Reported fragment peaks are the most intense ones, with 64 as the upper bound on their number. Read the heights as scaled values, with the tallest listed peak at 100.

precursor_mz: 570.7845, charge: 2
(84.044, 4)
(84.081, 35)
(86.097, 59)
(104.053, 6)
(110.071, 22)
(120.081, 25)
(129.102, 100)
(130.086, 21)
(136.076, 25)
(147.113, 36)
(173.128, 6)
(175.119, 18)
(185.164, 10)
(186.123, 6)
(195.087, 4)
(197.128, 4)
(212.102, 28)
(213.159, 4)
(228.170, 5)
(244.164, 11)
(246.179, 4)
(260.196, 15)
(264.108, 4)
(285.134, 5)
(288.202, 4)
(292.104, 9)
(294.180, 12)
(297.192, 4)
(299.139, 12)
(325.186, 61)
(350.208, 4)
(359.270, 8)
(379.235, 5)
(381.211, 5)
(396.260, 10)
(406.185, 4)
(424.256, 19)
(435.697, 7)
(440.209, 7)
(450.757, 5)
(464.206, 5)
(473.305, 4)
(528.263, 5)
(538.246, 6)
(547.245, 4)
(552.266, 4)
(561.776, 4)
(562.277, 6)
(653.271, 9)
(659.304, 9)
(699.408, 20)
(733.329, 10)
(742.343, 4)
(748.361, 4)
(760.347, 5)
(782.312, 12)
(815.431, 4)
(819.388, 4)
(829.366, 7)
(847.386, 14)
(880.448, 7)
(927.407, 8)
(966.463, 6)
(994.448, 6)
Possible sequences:
1. RGGAWMTSFK (99%)
Mods: none; Monoisotopic mass: 1139.5546 Da; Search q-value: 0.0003
Marked peaks: 129.102 y1-H2O+ | 147.113 y1+ | 84.081 immonium K-NH3 | 120.081 immonium F | 130.086 y1-NH3+ | 847.386 b8+ | 294.180 y2+ | 659.304 b6+ | 829.366 b8-H2O+ | 966.463 y9-H2O+ | 994.448 b9+ | 562.277 p-NH3++ | 104.053 immonium M | 760.347 b7+ | 528.263 b5+ | 381.211 y3+ | 819.388 a8+ | 561.776 p-H2O++ | 742.343 b7-H2O+

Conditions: Taxonomy: Maribacter sp. MAR_2009_72. Sample details: strain: MAR_2009_72 (DSM 29384); material: cells; medium: HaHa_100V with 0.3 g/L casamino acids; treatment: galactose; dose: 2 g/L; time: harvest at OD600 0.25. Digest: trypsin. Spectra from Q Exactive HF, fragmentation method HCD.